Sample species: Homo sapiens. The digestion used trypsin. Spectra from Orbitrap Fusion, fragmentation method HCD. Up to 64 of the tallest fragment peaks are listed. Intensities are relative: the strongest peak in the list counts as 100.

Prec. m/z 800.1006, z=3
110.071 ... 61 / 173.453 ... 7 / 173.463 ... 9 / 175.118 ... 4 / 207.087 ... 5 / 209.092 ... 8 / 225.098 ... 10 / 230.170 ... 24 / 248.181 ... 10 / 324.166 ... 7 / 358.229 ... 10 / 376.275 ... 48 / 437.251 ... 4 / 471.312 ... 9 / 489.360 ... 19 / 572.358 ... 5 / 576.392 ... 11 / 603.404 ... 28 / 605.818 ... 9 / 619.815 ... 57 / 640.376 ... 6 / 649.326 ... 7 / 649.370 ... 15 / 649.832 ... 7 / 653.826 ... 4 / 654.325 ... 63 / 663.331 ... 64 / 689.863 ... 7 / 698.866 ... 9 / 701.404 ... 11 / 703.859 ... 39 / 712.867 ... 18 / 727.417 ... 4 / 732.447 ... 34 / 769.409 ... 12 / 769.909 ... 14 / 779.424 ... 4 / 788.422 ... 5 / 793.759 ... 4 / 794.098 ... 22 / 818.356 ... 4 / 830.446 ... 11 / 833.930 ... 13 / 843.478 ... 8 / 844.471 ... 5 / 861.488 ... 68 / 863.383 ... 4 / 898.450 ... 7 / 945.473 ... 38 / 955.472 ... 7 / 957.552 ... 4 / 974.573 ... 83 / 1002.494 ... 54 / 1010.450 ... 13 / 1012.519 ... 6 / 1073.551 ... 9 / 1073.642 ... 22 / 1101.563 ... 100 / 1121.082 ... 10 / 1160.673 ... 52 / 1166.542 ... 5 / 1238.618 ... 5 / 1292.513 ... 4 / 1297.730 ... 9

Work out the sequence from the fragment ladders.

For precursor m/z 800.1006 and charge 3+: neutral mass 2397.280 Da.

y ions read from the C-terminal end; the starting point is water plus a proton (19.018):
y1 376.275: +357.257 = K(+229.16)
y2 489.360: +113.085 = L/I
y3 603.404: +114.044 = N
y4 732.447: +129.043 = E
y5 861.488: +129.041 = E
y6 974.573: +113.085 = L/I
y7 1073.642: +99.069 = V
y8 1160.673: +87.031 = S
y9 1297.730: +137.057 = H
The last y ion falls 1100.56 short of MH+, which corresponds to a stretch of undetermined residues

b series from the N-terminal end, starting value H+ (1.007):
b1 358.229: +357.222 = Q with the terminal +229.16
b2 471.312: +113.083 = L/I
b3 572.358: +101.046 = T
b4 701.404: +129.046 = E
b5 830.446: +129.042 = E
b6 945.473: +115.027 = D
b7 1002.494: +57.021 = G
b8 1101.563: +99.069 = V
b9 1238.618: +137.055 = H

The match is the peptide [TMT6plex]-QLTEEDGVHSVIEENIK[TMT6plex]. Its calculated mass is 2397.279 Da. The masses do not tell L from I, so that choice is not read from the ladders.

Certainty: almost certain
Assigned peaks:
1101.563	b8
974.573	y6
861.488	y5
663.331	b10^2
654.325	b10-H2O^2
110.071	immonium H
619.815	b9^2
1002.494	b7
1160.673	y8
376.275	y1
703.859	b11-H2O^2
945.473	b6
732.447	y4
603.404	y3
230.170	whole tag
794.098	parent-H2O^3
1073.642	y7
489.360	y2
712.867	b11^2
649.370	y9^2
769.909	b12^2 iso1
833.930	b13^2
769.409	b12^2
830.446	b5
701.404	b4
358.229	b1
225.098	internal HS
1297.730	y9
471.312	b2
843.478	y5-H2O
955.472	b15^2
324.166	internal VHS
898.450	b14^2
1012.519	y16-NH3^2
207.087	internal HS-H2O
572.358	b3
1238.618	b9
727.417	y11^2
957.552	y6-NH3
437.251	internal HSVI
Apparently also in the isolation window: [TMT6plex]-EC[Carbamidomethyl]PSDEC[Carbamidomethyl]GAGVFMASHFDR/3 at m/z 801.01, with y1 175.118, b5 818.356, y7 863.383, y8 1010.450, y10 1166.542, b10 1292.513